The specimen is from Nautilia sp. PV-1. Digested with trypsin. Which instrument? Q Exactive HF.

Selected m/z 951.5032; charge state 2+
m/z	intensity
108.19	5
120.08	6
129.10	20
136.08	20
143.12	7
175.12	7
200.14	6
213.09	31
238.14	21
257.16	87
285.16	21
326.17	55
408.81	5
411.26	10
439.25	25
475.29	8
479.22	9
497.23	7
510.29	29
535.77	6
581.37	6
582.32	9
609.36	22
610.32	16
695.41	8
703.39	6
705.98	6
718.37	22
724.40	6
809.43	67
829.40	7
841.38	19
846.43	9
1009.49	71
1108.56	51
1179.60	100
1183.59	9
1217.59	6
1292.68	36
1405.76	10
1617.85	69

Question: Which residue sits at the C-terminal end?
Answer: K (lysine).

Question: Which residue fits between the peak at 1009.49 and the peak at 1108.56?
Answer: Gap 99.07: valine (V), residue mass 99.07.

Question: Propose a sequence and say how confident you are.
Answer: GGGIPDLIAVYQGGEEAKK 99%

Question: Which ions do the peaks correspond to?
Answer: 475.29 = y4 | 718.37 = y7 | 846.43 = y8 | 1009.49 = y9 | 1108.56 = y10 | 1179.60 = y11 | 1292.68 = y12 | 1405.76 = y13 | 703.39 = y13²⁺ | 1617.85 = y15 | 809.43 = y15²⁺ | 285.16 = b4 | 497.23 = b6 | 610.32 = b7 | 129.10 = y1-H2O | 829.40 = y8-NH3 | 479.22 = b6-H2O | 257.16 = a4 | 582.32 = a7 | 200.14 = int. AK | 213.09 = int. PD | 326.17 = int. IPD | 439.25 = int. IPDL | 510.29 = int. PDLIA | 609.36 = int. PDLIAV | 136.08 = imm Y

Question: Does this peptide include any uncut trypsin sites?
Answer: Missed after K18; count 1.

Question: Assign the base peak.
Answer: m/z 1179.60 represents y11, namely the last 11 residues (AVYQGGEEAKK), charge 1+.